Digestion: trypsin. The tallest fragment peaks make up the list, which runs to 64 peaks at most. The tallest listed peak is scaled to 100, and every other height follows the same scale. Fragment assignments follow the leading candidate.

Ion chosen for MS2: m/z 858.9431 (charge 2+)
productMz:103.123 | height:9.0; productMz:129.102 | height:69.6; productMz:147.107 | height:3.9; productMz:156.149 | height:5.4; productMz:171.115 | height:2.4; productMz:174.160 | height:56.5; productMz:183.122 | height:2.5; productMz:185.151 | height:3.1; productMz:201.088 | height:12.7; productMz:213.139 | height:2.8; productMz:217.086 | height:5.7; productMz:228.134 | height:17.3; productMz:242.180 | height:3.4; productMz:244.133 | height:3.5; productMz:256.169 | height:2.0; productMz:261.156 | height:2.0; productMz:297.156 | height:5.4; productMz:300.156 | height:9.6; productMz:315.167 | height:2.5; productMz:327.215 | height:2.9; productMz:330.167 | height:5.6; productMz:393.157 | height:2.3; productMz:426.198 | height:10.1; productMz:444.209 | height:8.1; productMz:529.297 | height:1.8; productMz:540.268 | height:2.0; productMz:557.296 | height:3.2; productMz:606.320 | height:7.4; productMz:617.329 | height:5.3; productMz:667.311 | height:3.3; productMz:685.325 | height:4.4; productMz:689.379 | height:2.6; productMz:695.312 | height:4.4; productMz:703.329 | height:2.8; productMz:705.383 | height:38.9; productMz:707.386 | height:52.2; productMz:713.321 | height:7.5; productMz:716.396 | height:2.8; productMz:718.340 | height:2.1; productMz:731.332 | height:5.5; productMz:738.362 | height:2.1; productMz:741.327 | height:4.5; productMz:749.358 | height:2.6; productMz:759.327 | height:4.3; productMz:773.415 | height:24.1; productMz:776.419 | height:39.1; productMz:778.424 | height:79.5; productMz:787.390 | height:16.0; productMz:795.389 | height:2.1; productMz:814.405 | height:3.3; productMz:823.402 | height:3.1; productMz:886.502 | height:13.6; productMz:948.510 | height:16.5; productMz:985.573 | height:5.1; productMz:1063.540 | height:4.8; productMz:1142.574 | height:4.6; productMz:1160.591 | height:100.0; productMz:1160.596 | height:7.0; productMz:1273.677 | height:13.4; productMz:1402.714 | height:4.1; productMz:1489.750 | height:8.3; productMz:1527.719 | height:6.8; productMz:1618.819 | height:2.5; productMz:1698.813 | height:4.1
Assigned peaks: 606.320 is y6, 705.383 is y7 +V, 948.510 is y10 +GSV, 1063.540 is y11 +D, 1160.591 is y12 +P, 1273.677 is y13 +L, 1402.714 is y14 +E, 1489.750 is y15 +S, 228.134 is b2 +NL, 315.167 is b3 +S, 444.209 is b4 +E, 557.296 is b5 +L, 1142.574 is y12-H2O, 297.156 is b3-H2O, 426.198 is b4-H2O, 540.268 is b5-NH3, 529.297 is a5, 330.167 is internal-LSE
Call: NLSELPDGSVVGTSSVR (prob. 99%)
PTMs: none; Chemical formula: C71H121N21O28; Theoretical neutral mass: 1715.8690 Da; Mass error: +1.5 ppm; Bond coverage: 8 of 16; Residues whose order the peaks leave open: N1-L2, G8-V10, G12-R17